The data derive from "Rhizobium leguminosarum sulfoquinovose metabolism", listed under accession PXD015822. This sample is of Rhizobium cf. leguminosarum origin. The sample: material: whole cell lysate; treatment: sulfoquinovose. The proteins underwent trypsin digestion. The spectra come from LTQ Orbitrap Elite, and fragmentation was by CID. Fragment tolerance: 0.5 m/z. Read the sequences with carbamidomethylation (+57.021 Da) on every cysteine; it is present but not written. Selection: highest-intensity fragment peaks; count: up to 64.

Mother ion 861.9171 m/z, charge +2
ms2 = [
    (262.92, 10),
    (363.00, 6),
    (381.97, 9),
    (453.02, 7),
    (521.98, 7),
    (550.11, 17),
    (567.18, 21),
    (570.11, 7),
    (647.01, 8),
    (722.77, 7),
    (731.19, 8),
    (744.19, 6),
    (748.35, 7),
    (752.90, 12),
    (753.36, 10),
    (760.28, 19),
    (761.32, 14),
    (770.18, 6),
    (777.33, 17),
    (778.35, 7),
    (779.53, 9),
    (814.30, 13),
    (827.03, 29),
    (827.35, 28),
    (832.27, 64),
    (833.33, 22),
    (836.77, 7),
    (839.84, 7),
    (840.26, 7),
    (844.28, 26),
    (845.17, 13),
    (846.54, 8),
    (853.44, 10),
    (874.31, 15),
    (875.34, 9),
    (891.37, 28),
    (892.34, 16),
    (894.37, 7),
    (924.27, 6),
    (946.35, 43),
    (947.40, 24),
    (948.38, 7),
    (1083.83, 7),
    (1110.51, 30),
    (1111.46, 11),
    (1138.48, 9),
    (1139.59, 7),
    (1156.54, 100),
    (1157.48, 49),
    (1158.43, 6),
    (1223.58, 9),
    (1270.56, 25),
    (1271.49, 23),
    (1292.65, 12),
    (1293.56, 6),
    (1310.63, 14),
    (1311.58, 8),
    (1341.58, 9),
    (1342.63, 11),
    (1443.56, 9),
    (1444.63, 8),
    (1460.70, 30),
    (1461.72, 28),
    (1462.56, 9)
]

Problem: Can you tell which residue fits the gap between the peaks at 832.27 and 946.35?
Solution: The difference is 114.08, which corresponds to asparagine (N), residue mass 114.04.

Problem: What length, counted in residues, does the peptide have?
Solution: A total of 15 residues.

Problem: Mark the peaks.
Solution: b3 381.97 | b4 453.02 | b5-NH3 550.11 | b5 567.18 | y5-H2O 570.11 | y13++ 752.90 | b7-NH3 760.28 | b7 777.33 | b7 isotope 778.35 | b14++ or y14-H2O++ 779.53 | y7-H2O 814.30 | y7 832.27 | y7 isotope 833.33 | b8-NH3 874.31 | b8-NH3 isotope 875.34 | b8 891.37 | b8 isotope 892.34 | y8 946.35 | y8 isotope 947.40 | y10-H2O 1138.48 | y10 1156.54 | y10 isotope 1157.48 | y11 1270.56 | y11 isotope 1271.49 | y12 or b12-H2O 1341.58 | b12-NH3 1342.63 | b13-NH3 1443.56 | b13-NH3 isotope 1444.63 | b13 1460.70 | b13 isotope 1461.72

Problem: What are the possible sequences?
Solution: FAYANPLNPFSHTPF
Estimated confidence: 99%
Lower-ranked matches: n/a